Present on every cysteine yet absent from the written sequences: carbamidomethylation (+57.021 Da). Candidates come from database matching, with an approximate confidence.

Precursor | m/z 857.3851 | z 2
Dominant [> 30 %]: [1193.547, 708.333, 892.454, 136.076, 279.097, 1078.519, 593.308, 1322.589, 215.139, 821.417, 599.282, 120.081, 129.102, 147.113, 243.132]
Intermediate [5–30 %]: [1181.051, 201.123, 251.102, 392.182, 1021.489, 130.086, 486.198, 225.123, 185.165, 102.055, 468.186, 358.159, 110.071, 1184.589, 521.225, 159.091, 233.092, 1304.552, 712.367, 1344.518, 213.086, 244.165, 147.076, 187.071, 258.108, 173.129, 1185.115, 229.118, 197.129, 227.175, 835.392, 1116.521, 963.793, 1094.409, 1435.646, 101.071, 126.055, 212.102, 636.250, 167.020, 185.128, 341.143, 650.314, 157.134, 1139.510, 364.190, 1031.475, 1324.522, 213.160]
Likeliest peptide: YDIEDGEAIDSRSLM, high
Modifications: none
Theoretical neutral mass: 1712.7563 Da
Precursor mass error: -0.4 ppm
Share of listed intensity explained: 65%
From protein: Ras GTPase-activating-like protein IQGAP2 (IQGAP2, Q13576)
Location: 1286-1300
Taxon: Homo sapiens
Precursor neutral mass: 1712.756 Da
Ion assignments: 593.308 y5, 708.333 y6, 821.417 y7, 892.454 y8, 1021.489 y9, 1078.519 y10, 1193.547 y11, 1322.589 y12, 279.097 b2, 392.182 b3, 521.225 b4, 636.250 b5, 251.102 a2, 364.190 a3, 157.134 int AI-CO, 173.129 int SL-CO, 185.128 int AI, 187.071 int GE, 201.123 int SL, 215.139 int IE-CO, 225.123 int IE-H2O, 229.118 int DI, 243.132 int IE, 258.108 int GEA, 358.159 int DIE, 102.055 E immonium, 136.076 Y immonium

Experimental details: Source species: Homo sapiens. Fragmentation was done with HCD.